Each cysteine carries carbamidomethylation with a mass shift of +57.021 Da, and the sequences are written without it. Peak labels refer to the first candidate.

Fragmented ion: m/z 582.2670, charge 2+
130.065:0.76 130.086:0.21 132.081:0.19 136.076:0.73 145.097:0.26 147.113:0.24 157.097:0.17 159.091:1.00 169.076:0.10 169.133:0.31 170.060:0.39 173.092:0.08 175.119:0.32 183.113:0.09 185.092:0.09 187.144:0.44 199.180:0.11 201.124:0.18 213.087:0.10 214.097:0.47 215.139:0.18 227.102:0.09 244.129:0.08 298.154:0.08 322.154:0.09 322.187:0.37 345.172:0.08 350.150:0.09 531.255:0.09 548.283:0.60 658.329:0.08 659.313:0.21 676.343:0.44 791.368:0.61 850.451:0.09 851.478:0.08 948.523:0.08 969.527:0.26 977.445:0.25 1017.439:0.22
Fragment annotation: immonium W (159.091); y1+ (175.119); y2+ (322.187); a2+ (345.172); y4-NH3+ (531.255); y4+ (548.283); y5-H2O+ (658.329); y5-NH3+ (659.313); y5+ (676.343); y6+ (791.368); y7+ (977.445)
Top hit: WWDQPEFR - 0.99
Modifications: none | Chemical formula: C56H70N14O14 | Calculated monoisotopic mass: 1162.5196 Da | Error: -0.1 ppm | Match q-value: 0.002 | Order not fixed by the main ion series: P5-E6

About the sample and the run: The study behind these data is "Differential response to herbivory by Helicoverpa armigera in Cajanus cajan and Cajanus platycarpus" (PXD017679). Sampled organism(s): Cajanus cajan. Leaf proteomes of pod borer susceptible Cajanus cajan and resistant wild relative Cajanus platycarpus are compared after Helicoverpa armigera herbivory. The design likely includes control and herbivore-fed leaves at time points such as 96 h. Digested with trypsin. Which instrument? Q Exactive HF.